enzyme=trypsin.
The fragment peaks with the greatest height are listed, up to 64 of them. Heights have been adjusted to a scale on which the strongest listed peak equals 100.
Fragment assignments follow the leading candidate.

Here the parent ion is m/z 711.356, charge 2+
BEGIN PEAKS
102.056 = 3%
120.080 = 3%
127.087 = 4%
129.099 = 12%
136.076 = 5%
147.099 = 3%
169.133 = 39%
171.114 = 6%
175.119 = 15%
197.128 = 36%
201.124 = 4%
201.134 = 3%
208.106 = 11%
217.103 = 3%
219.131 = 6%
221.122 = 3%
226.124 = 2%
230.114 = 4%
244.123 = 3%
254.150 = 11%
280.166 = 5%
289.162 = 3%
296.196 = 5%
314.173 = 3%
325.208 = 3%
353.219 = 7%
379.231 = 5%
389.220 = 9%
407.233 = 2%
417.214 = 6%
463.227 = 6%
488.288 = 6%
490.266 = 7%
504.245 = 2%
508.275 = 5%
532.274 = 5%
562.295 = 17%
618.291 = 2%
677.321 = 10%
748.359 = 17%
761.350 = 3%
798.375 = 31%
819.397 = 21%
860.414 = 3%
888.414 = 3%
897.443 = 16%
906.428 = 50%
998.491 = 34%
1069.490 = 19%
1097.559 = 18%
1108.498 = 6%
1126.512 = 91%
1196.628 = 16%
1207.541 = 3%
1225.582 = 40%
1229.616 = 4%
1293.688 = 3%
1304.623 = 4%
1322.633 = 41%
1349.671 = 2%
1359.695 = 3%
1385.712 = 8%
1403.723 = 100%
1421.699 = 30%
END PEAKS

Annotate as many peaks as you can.
175.119 (y1); 289.162 (y2); 463.227 (y4); 562.295 (y5); 677.321 (y6); 748.359 (y7); 819.397 (y8); 906.428 (y9); 1069.490 (y10); 1126.512 (y11); 1225.582 (y12); 1322.633 (y13); 197.128 (b2); 296.196 (b3); 353.219 (b4); 860.414 (b9); 888.414 (y9-H2O); 1108.498 (y11-H2O); 1304.623 (y13-H2O); 169.133 (a2); 1421.699 (p); 230.114 (internal SAA); 254.150 (internal PVG); 417.214 (internal PVGY); 504.245 (internal PVGYS); 136.076 (immonium Y)

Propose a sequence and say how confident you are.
{"VPVGYSAADVSSNR": "near certain"}

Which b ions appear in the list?
b2, b3, b4 and b9.

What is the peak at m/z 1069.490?
At m/z 1069.490 the ion is y10, which denotes the last 10 residues (YSAADVSSNR), charge 1+.

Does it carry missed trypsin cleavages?
No missed cleavages.

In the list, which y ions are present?
y1, y2, y4, y5, y6, y7, y8, y9, y10, y11, y12 and y13.